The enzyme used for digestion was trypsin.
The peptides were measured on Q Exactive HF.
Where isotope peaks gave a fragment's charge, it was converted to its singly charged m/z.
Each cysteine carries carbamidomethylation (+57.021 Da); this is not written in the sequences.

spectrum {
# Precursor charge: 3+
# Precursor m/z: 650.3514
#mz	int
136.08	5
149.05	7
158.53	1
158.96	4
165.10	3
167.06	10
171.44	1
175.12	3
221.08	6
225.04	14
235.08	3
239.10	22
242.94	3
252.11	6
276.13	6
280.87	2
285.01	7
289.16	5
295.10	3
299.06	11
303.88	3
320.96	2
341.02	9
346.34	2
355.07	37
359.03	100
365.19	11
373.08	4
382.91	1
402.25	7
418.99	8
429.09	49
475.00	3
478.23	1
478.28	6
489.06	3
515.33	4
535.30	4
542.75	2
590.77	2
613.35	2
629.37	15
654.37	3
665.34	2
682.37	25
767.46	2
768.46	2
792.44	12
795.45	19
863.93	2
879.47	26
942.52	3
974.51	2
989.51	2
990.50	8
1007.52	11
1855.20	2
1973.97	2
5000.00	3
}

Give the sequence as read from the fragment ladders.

Precursor at m/z 650.3514 and 3+, hence neutral mass 1948.032 Da.

The y ladder begins at 19.018 (water plus a proton) and is read from the C-terminus:
y1 175.12: +156.10 = R
y2 289.16: +114.04 = N
y3 402.25: +113.09 = L/I
y4 515.33: +113.08 = L/I
y5 629.37: +114.04 = N
y6 792.44: +163.07 = Y
y7 879.47: +87.03 = S
y8 1007.52: +128.05 = Q
Step from the last y ion to MH+: 941.52 = a gap, not read here

Stepping through the b ions from the N-terminus, beginning from a proton (1.007):
b2 252.11: +251.10 = a gap that fits H + N (order open)
b3 365.19: +113.08 = L/I
b4 478.28: +113.09 = L/I
b5 535.30: +57.02 = G
b6 682.37: +147.07 = F
b7 795.45: +113.08 = L/I
b8 942.52: +147.07 = F

That gives (251.10 Da)LLGFLFQSYNLLNR; these steps do not settle the rest. L stands for leucine or isoleucine, which have the same mass.

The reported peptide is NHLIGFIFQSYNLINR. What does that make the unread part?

NH accounts for the 251.10 gap (calc. 251.102).
Its calculated mass is 1948.032 Da, and the precursor gives 1948.032.

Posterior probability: 99%
Identified fragments: {"imm Y": 136.08, "y1": 175.12, "b2-17": 235.08, "b2": 252.11, "y2": 289.16, "b3": 365.19, "y3": 402.25, "b4": 478.28, "y4": 515.33, "b5": 535.30, "y5": 629.37, "a6": 654.37, "b6-17": 665.34, "b6": 682.37, "a7": 767.46, "y6": 792.44, "b7": 795.45, "y7": 879.47, "b8": 942.52, "y8-17": 990.50, "y8": 1007.52}